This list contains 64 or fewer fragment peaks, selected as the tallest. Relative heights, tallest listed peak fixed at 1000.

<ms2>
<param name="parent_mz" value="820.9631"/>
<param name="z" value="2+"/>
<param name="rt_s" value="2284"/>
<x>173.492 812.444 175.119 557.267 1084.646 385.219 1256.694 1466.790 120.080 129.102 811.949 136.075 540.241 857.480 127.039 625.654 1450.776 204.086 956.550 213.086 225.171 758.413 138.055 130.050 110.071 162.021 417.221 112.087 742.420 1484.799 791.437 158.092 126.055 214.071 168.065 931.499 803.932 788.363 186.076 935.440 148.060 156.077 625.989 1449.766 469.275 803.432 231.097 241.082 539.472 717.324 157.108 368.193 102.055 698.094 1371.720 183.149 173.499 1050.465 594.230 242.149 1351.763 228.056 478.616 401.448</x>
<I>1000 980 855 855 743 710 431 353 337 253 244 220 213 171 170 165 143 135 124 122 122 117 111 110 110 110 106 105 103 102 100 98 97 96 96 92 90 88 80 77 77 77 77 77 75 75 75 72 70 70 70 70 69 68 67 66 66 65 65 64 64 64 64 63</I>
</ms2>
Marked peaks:
* 112.087 = imm R-NH3
* 157.108 = y1-H2O
* 158.092 = y1-NH3
* 175.119 = y1
* 242.149 = internal QL
* 368.193 = b3-NH3
* 385.219 = b3
* 540.241 = b5-NH3
* 557.267 = b5
* 758.413 = y7
* 811.949 = precursor-H2O^2+
* 812.444 = precursor-NH3^2+
* 857.480 = y8
* 956.550 = y9
* 1084.646 = y10
* 1256.694 = y12
* 1351.763 = b13
* 1371.720 = y13
* 1449.766 = b14-NH3
* 1466.790 = b14
* 1484.799 = y14
Best hit: RIDGDKVVGVQLADR (0.99)
Chemical formula: C69H121N23O23
Theoretical neutral mass: 1639.9006 Da
Intensity explained: 55%
Bonds covered: 9 of 14

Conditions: Enzyme used for proteolysis: trypsin. Fragmentation by HCD; spectra measured on Orbitrap Fusion.